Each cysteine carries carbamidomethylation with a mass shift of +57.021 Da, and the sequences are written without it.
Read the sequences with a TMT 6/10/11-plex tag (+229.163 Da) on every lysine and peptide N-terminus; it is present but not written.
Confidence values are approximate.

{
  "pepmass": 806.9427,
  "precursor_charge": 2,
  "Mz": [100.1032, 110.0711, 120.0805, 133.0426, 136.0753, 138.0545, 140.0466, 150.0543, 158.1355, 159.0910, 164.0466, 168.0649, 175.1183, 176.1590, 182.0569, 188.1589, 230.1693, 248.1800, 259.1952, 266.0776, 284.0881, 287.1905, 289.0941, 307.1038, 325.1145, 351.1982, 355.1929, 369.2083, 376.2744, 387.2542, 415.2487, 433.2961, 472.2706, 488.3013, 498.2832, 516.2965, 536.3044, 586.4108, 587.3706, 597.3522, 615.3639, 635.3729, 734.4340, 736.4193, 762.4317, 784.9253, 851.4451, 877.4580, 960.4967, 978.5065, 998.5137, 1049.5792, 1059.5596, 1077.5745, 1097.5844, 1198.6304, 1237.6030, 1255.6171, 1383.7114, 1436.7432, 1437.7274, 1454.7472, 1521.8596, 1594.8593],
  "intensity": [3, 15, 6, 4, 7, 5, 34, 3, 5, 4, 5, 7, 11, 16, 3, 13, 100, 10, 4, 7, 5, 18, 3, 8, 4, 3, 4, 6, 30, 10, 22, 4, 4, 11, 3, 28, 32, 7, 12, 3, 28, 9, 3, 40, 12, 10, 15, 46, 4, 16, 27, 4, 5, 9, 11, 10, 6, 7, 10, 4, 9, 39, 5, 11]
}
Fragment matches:
- 376.2744: y1 +K
- 536.3044: y2 +C
- 635.3729: y3 +V
- 736.4193: y4 +T
- 851.4451: y5 +D
- 998.5137: y6 +F
- 1097.5844: y7 +V
- 1198.6304: y8 +T
- 287.1905: b1 +G
- 415.2487: b2 +Q
- 516.2965: b3 +T
- 615.3639: b4 +V
- 762.4317: b5 +F
- 877.4580: b6 +D
- 978.5065: b7 +T
- 1077.5745: b8 +V
- 1237.6030: b9 +C
- 498.2832: b3-H2O
- 597.3522: b4-H2O
- 960.4967: b7-H2O
- 1059.5596: b8-H2O
- 259.1952: a1
- 387.2542: a2
- 488.3013: a3
- 587.3706: a4
- 734.4340: a5
- 1049.5792: a8
- 120.0805: imm. F
- 133.0426: imm. C(cam)
- 230.1693: tag ion
Possible identities:
1. GQTVFDTVCK - 0.99
Mods: only the fixed ones
Elemental formula: C65[13C]8H119N15[15N]2O21S
Calculated monoisotopic mass: 1611.8696 Da
Precursor mass error: +0.8 ppm
Source protein: FERM domain-containing protein (NEMVEDRAFT_v1g126053, A7SPH7)
Residues: 36-45
Neutral mass: 1611.871 Da

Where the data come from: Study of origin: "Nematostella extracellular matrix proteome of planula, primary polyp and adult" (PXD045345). The biological source of the sample is Nematostella vectensis. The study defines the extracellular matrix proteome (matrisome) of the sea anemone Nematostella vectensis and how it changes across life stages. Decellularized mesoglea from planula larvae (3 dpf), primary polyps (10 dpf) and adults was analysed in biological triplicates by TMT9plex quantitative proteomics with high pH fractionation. Sample conditions: material: decellularized mesoglea (extracellular matrix). Proteins were proteolysed with trypsin. Spectrometer: Q Exactive.